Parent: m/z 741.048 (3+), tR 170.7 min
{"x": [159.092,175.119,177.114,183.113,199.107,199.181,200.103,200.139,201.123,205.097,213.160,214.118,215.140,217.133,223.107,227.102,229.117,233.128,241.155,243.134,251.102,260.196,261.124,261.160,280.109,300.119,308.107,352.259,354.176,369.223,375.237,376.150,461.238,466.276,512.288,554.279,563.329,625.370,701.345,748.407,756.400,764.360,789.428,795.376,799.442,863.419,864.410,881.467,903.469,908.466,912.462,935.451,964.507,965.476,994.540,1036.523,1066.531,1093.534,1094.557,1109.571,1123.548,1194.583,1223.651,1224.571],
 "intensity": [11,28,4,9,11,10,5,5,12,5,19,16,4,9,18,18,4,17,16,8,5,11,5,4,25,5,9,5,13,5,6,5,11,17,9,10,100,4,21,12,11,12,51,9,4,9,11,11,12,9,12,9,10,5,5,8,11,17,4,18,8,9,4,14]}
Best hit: GGVISAISEAAAQYNPEPPPPR [probable, 90%]
Intensity explained: 32% | Source protein: Calpain small subunit 1 (CAPNS1, P04632) | Observed mass: 2220.122 Da
Explained peaks: 175.119 (y1), 214.118 (b3), 369.223 (y3), 466.276 (y4), 563.329 (y5), 789.428 (y7), 903.469 (y8), 1066.531 (y9), 1194.583 (y10)

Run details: Taxonomy: Homo sapiens. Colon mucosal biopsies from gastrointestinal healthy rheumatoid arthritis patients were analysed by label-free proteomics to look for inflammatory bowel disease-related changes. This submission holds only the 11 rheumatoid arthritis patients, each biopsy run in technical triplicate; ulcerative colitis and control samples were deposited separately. Conditions of this sample: material: colon mucosa biopsy; clinical group: rheumatoid arthritis, gastrointestinal healthy; method: label-free LC-MS/MS, Q Exactive Plus, positive DDA. How were the ions fragmented? By HCD.